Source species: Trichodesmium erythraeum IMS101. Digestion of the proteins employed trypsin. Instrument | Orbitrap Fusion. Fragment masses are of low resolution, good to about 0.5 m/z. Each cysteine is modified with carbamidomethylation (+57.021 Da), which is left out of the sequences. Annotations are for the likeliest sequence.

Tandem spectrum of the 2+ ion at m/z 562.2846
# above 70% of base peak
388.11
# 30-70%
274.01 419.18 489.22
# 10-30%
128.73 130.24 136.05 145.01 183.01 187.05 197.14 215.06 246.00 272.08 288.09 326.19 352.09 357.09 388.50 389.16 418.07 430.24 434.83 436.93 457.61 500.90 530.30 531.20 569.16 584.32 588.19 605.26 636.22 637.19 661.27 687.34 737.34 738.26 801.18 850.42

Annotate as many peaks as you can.
388.11 -> y4+ | 489.22 -> y5+ | 636.22 -> y6+ | 737.34 -> y7+ | 850.42 -> y8+ | 145.01 -> b2+ | 274.01 -> b3+ | 187.05 -> y2-NH3+ | 246.00 -> a3+ | 637.19 -> y6+ isotope | 738.26 -> y7+ isotope

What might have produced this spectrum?
SGEITFTPSGK
Assignment confidence: 0.99
Alternatives: none close